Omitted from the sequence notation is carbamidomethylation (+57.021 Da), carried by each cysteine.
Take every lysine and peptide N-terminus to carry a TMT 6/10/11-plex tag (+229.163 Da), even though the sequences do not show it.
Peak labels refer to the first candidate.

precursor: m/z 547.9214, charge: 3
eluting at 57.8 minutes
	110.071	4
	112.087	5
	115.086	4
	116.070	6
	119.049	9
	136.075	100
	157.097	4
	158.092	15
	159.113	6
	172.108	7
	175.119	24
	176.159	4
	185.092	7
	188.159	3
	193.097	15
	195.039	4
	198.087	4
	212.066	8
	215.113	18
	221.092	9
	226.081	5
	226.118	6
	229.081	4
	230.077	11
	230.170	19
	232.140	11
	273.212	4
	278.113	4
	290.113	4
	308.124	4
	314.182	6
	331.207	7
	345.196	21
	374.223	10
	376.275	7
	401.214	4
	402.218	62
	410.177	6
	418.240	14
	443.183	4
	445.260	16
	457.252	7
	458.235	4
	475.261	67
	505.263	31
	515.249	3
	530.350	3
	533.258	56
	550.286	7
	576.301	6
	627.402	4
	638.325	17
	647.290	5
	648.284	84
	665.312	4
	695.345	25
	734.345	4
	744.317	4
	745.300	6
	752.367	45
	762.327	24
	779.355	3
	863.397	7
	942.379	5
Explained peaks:
- 175.119: y(1)
- 232.140: y(2)
- 331.207: y(3)
- 418.240: y(4)
- 475.261: y(5)
- 638.325: y(6)
- 695.345: y(7)
- 752.367: y(8)
- 345.196: b(1)
- 402.218: b(2)
- 533.258: b(3)
- 648.284: b(4)
- 762.327: b(5)
- 158.092: y(1)-NH3
- 215.113: y(2)-NH3
- 314.182: y(3)-NH3
- 401.214: y(4)-NH3
- 457.252: y(5)-H2O
- 458.235: y(5)-NH3
- 863.397: y(9)-NH3
- 515.249: b(3)-H2O
- 744.317: b(5)-H2O
- 745.300: b(5)-NH3
- 374.223: a(2)
- 505.263: a(3)
- 157.097: internal VG
- 193.097: internal GY-CO
- 221.092: internal GY
- 230.077: internal DN
- 278.113: internal GGY
- 290.113: internal YGS-H2O
- 308.124: internal YGS
- 112.087: imm R-NH3
- 136.075: imm Y
- 230.170: cleaved tag
Leading candidate: DGMDNQGGYGSVGR 99%
Elemental formula: C63[13C]4H105N20[15N]O25S; Precursor mass error: +0.5 ppm; Cleavages seen: 13 of 13; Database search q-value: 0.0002; Protein: Heterogeneous nuclear ribonucleoprotein H3 (HNRNPH3, P31942); Location: 288-301; Organism: Homo sapiens; Observed mass: 1640.742 Da; Order not fixed by the main ion series: none

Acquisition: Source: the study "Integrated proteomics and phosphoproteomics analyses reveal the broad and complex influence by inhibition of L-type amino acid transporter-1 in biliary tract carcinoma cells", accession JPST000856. Source organism: Homo sapiens. Recorded for this sample: strain: KKU-100; material: biliary tract cancer cells; extract: whole proteome. Proteins were cut into peptides with trypsin. Acquisition was done on Q Exactive.